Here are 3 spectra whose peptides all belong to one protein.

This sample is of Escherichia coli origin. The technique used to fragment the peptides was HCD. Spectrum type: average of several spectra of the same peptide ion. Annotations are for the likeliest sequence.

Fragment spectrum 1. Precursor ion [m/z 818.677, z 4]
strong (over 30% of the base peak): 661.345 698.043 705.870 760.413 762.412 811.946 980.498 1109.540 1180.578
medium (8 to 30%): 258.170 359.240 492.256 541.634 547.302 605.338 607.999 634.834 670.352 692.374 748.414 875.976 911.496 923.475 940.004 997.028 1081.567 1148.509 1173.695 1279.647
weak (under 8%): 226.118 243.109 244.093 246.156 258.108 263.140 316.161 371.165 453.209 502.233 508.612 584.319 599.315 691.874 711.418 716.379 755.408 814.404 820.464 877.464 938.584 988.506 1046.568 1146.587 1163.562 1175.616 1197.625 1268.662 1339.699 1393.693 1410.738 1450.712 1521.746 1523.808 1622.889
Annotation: [(246.156, "y2 +AR"), (359.240, "y3 +L"), (547.302, "y5 +GM"), (661.345, "y6 +N"), (760.413, "y7 +V"), (923.475, "y8 +Y"), (980.498, "y9 +G"), (1109.540, "y10 +E"), (1180.578, "y11 +A"), (1279.647, "y12 +V"), (1393.693, "y13 +N"), (1450.712, "y14 +G"), (1521.746, "y15 +A"), (244.093, "b3 +AGD"), (1197.625, "b11"), (599.315, "b11++"), (1268.662, "b12 +A"), (634.834, "b12++"), (1339.699, "b13 +A"), (670.352, "b13++"), (1410.738, "b14 +A"), (705.870, "b14++"), (1523.808, "b15 +L"), (762.412, "b15++"), (508.612, "b15+++"), (1622.889, "b16 +V"), (811.946, "b16++"), (541.634, "b16+++"), (875.976, "b17++ +Q"), (584.319, "b17+++"), (911.496, "b18++ +A"), (607.999, "b18+++"), (940.004, "b19++ +G"), (997.028, "b20++ +N"), (1046.568, "b21++ +V"), (698.043, "b21+++"), (1163.562, "y11-NH3"), (988.506, "b20-NH3++"), (243.109, "internal AGN"), (258.108, "internal AEG"), (263.140, "internal YV"), (371.165, "internal QAGN")]
Call: AGDKEEAIRQVAAALVQAGNVAEGYVNGMLAR, probability 0.99

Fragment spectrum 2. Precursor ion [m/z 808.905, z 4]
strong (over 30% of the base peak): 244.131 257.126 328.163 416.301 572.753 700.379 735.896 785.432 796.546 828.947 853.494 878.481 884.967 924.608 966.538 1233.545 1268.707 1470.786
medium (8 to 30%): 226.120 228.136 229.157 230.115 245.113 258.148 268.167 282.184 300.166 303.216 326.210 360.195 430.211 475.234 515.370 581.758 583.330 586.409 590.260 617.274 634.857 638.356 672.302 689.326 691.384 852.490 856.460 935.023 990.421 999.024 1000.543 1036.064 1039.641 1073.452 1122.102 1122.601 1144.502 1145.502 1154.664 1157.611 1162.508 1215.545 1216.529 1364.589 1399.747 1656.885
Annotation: [(303.216, "y2 +KR"), (416.301, "y3 +L"), (515.370, "y4 +V"), (586.409, "y5 +A"), (796.546, "y7 +PI"), (924.608, "y8 +Q"), (1039.641, "y9 +D"), (1154.664, "y10 +D"), (1268.707, "y11 +N"), (634.857, "y11++"), (1399.747, "y12 +M"), (700.379, "y12++"), (1470.786, "y13 +A"), (735.896, "y13++"), (785.432, "y14++ +V"), (1656.885, "y15 +S"), (828.947, "y15++"), (878.481, "y16++ +V"), (935.023, "y17++ +L"), (1000.543, "y18++ +M"), (1036.064, "y19++ +A"), (1122.102, "y21++ +TA"), (257.126, "b3 +AAN"), (328.163, "b4 +A"), (475.234, "b5 +F"), (590.260, "b6 +D"), (689.326, "b7 +V"), (990.421, "b10 +DGE"), (1162.508, "b12 +TA"), (1233.545, "b13 +A"), (1364.589, "b14 +M"), (672.302, "b7-NH3"), (1073.452, "b11-H2O"), (1144.502, "b12-H2O"), (1215.545, "b13-H2O"), (1216.529, "b13-NH3"), (300.166, "a4"), (226.120, "internal QP"), (244.131, "internal TAA"), (258.148, "internal SVA"), (282.184, "internal PIA"), (1122.601, "y21++ isotope"), (1145.502, "b12-H2O isotope")]
Call: AANAFDVDGETAAMLVSVAMNDDQPIAVLKR, probability 0.99

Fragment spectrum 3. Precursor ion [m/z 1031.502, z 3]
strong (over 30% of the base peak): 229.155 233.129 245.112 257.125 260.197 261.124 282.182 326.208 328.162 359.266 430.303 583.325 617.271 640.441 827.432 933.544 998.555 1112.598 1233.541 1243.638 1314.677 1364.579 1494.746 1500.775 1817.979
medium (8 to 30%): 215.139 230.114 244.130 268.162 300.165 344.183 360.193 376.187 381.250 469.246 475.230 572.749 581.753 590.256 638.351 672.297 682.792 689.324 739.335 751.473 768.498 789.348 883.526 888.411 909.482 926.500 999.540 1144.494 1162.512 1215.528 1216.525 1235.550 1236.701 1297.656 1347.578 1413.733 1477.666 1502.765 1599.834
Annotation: [(260.197, "y2 +LK"), (359.266, "y3 +V"), (430.303, "y4 +A"), (640.441, "y6 +PI"), (768.498, "y7 +Q"), (883.526, "y8 +D"), (998.555, "y9 +D"), (1112.598, "y10 +N"), (1243.638, "y11 +M"), (1314.677, "y12 +A"), (1413.733, "y13 +V"), (1500.775, "y14 +S"), (1599.834, "y15 +V"), (257.125, "b3 +AAN"), (328.162, "b4 +A"), (475.230, "b5 +F"), (590.256, "b6 +D"), (689.324, "b7 +V"), (1162.512, "b12"), (1233.541, "b13 +A"), (751.473, "y7-NH3"), (1297.656, "y12-NH3"), (672.297, "b7-NH3"), (1144.494, "b12-H2O"), (1215.528, "b13-H2O"), (300.165, "a4"), (233.129, "internal M[Oxidation]L-CO"), (244.130, "internal TAA"), (261.124, "internal M[Oxidation]L"), (282.182, "internal PIA"), (360.193, "internal M[Oxidation]LV"), (381.250, "internal PIAV"), (1216.525, "b13-H2O isotope")]
Call: AANAFDVDGETAAM[Oxidation]LVSVAMNDDQPIAVLK, probability 0.99

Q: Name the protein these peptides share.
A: Multiphosphoryl transfer protein (fruB, P69811).

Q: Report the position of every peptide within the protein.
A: AGDKEEAIRQVAAALVQAGNVAEGYVNGMLAR (15-46), AANAFDVDGETAAMLVSVAMNDDQPIAVLK (220-249), AANAFDVDGETAAMLVSVAMNDDQPIAVLKR (220-250).

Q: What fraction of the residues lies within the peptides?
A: Covered residues: 63/376 (17%).